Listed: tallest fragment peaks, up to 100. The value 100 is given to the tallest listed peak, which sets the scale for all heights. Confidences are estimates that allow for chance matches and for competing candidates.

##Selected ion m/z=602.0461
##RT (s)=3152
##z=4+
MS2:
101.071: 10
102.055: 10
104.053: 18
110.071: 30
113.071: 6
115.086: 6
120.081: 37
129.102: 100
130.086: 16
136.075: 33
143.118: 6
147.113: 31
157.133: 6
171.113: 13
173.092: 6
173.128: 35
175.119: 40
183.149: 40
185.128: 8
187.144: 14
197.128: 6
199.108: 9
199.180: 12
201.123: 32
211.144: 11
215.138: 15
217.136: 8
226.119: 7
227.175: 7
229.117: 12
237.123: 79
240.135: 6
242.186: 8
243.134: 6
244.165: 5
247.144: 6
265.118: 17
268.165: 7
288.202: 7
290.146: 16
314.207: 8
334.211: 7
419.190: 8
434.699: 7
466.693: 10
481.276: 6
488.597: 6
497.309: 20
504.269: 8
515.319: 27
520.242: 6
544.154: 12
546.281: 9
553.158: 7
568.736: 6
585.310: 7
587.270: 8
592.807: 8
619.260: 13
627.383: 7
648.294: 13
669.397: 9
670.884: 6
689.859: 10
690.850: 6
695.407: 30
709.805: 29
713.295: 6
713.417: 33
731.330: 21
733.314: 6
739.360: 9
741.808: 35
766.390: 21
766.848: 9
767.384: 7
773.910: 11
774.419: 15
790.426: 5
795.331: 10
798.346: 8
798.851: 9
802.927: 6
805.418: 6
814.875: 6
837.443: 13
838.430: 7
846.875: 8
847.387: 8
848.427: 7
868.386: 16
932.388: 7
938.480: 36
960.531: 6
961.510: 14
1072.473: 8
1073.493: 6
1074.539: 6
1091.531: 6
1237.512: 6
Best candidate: KLTATPTPLGGMTGFHM[Oxidation]QTEDR, probability 99%
PTMs: oxidation on M17 | Theoretical neutral mass: 2404.1515 Da | Precursor error: +1.6 ppm | Explained intensity: 38% | Backbone bonds with an ion: 15 of 21 | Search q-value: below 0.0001 | From protein: Splicing factor 3B subunit 1 (SF3B1, O75533) | Residues: 430-451 | Taxon: Homo sapiens | Precursor neutral mass: 2404.155 Da | Order not fixed by the main ion series: K1-L2, T3-T5, P6-T7, G11-M12, G14-F15
What each peak is:
101.071,immonium Q
102.055,immonium E
104.053,immonium M
110.071,immonium H
120.081,immonium F
175.119,y1
242.186,b2
268.165,internal PLG
290.146,y2
419.190,y3
434.699,y7-CH4SO 2+
466.693,y7 2+
497.309,b5-H2O
515.319,b5
520.242,y4
568.736,y9 2+
587.270,y10-CH4SO 2+
619.260,y10 2+
648.294,y5
695.407,b7-H2O
709.805,y13-CH4SO 2+
713.295,y12 2+
713.417,b7
731.330,y6-CH4SO
741.808,y13 2+
795.331,y6
798.346,y14 2+
798.851,y14 2+ isotope
814.875,y15-CH4SO 2+
846.875,y15 2+
868.386,y7-CH4SO
932.388,y7
1072.473,y9-CH4SO
1073.493,y20-H2O 2+
1237.512,y10

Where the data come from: Sample organism: Homo sapiens. Sample conditions: strain: VCaP; material: prostate cancer cell line. Protease used: trypsin. Mass spectrometer: Q Exactive Plus. Fragmentation method: HCD.